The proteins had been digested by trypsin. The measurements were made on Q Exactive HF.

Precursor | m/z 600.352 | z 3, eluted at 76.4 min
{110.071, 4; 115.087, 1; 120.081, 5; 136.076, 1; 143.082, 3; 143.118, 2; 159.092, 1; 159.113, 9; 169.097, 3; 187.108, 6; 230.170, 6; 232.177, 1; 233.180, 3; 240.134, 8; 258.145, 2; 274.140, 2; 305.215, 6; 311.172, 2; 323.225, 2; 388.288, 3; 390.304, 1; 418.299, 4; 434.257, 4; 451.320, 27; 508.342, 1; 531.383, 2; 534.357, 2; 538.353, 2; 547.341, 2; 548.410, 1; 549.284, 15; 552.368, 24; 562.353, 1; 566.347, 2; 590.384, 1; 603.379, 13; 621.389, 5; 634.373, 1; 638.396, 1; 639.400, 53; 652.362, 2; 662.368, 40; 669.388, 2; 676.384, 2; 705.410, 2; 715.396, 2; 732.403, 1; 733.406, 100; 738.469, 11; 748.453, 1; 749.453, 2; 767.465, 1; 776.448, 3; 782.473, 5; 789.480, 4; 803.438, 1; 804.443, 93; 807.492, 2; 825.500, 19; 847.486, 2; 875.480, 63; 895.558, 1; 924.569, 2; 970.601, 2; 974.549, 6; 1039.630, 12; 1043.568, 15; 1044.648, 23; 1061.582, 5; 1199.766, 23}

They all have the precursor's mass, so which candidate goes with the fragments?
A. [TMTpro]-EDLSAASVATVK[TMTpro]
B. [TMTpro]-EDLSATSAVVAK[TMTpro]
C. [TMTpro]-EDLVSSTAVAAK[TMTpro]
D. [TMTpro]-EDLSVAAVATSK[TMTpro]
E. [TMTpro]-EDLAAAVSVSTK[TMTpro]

(E)
Totals of matched b and y ions: 4 for A, 4 for B, 4 for C, 6 for D and 14 for E.

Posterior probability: 99%
Labelled peaks: internal AA-CO 115.087 | internal AA 143.082 | internal VS-CO 159.113 | internal VS-H2O 169.097 | internal VS 187.108 | internal AVS-H2O 240.134 | internal AVS 258.145 | internal SVS 274.140 | whole tag 305.215 | b1 434.257 | y1 451.320 | y2-H2O 534.357 | b2 549.284 | y2 552.368 | y3-H2O 621.389 | a3 634.373 | y3 639.400 | b3 662.368 | a4 705.410 | b4-H2O 715.396 | b4 733.406 | y4 738.469 | a5 776.448 | b5 804.443 | y5-H2O 807.492 | y5 825.500 | a6 847.486 | b6 875.480 | y6 924.569 | b7 974.549 | b8-H2O 1043.568 | b8 1061.582